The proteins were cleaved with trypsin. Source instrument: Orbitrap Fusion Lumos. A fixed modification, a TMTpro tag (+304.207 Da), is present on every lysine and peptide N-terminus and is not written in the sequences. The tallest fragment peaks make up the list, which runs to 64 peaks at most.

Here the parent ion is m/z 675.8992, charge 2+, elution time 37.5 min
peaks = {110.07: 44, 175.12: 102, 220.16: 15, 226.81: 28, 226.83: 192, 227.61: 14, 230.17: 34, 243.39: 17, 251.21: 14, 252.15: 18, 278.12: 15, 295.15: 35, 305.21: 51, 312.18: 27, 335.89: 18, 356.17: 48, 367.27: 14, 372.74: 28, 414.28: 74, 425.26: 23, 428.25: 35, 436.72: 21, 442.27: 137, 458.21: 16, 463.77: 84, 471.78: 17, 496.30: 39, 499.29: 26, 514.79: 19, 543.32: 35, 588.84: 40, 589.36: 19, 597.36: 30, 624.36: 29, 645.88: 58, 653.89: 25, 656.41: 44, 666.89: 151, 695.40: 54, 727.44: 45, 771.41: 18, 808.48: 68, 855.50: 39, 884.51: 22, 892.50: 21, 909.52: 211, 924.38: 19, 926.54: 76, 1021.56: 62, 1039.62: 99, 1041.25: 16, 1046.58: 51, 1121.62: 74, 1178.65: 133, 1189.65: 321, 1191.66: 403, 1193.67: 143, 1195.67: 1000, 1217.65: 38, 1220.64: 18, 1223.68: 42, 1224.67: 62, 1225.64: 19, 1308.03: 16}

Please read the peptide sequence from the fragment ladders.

The precursor appears at m/z 675.8992 with charge 2+; its neutral mass is 1349.784 Da.

y-ion series, C-terminus onward, starting at 19.018 (water plus a proton):
y1 175.12: +156.10 = R
y2 312.18: +137.06 = H
y3 425.26: +113.08 = L/I
y4 496.30: +71.04 = A
y5 624.36: +128.06 = Q
y6 695.40: +71.04 = A
y7 808.48: +113.08 = L/I
y8 909.52: +101.04 = T
Remaining mass between the last y ion and MH+: 441.27 = H with the terminal +304.21

b series (read from the N-terminus; start 1.007, a proton):
b1 442.27: +441.26 = H with the terminal +304.21
b2 543.32: +101.05 = T
b3 656.41: +113.09 = L/I
b4 727.44: +71.03 = A
b5 855.50: +128.06 = Q
b6 926.54: +71.04 = A
b7 1039.62: +113.08 = L/I
How far from the last b ion to MH+ minus water? 293.16 = a mass that would fit H + R

The sequence assigned to this spectrum is HTLAQALHR, and its computed mass is 1349.785 Da. Note that the steps do not separate L from I.

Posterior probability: 99%
Interpreted peaks:
| m/z | ion |
|---|---|
| 909.52 | y8 |
| 666.89 | precursor-H2O++ |
| 442.27 | b1 |
| 175.12 | y1 |
| 1039.62 | b7 |
| 463.77 | b6++ |
| 926.54 | b6 |
| 414.28 | a1 |
| 808.48 | y7 |
| 695.40 | y6 |
| 305.21 | cleaved tag |
| 727.44 | b4 |
| 110.07 | imm. H |
| 656.41 | b3 |
| 588.84 | b8++ |
| 855.50 | b5 |
| 496.30 | y4 |
| 295.15 | y2-NH3 |
| 428.25 | b5++ |
| 543.32 | b2 |
| 624.36 | y5 |
| 312.18 | y2 |
| 425.26 | y3 |
| 892.50 | y8-NH3 |